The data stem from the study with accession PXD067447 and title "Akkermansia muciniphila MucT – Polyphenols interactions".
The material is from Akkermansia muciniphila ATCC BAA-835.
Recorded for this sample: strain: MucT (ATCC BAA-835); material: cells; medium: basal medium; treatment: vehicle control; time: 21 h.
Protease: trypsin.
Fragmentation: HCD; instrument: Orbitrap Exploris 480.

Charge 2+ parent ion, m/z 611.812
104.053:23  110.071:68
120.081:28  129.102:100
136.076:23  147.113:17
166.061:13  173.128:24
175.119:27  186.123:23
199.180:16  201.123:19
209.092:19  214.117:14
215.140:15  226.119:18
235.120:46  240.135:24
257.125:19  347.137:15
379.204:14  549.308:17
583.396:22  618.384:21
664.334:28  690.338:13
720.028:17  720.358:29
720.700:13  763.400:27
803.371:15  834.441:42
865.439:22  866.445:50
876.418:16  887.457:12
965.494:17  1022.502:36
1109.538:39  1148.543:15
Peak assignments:
- 147.113: y1 +K
- 379.204: y3 +TM
- 549.308: y5 +GL
- 664.334: y6 +D
- 763.400: y7 +V
- 834.441: y8 +A
- 965.494: y9 +M
- 1022.502: y10 +G
- 1109.538: y11 +S
- 201.123: b2 +IS
- 129.102: y1-H2O
- 240.135: b3-H2O
- 173.128: a2
- 347.137: int(SGMA)
- 104.053: Imm-M
Best candidate: ISGMAVDGLTMK (very strong, 99%)
Modifications: none
Elemental formula: C51H91N13O17S2
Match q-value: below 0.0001
Precursor neutral mass: 1221.609 Da
Stretches of unproven order: G8-L9, T10-M11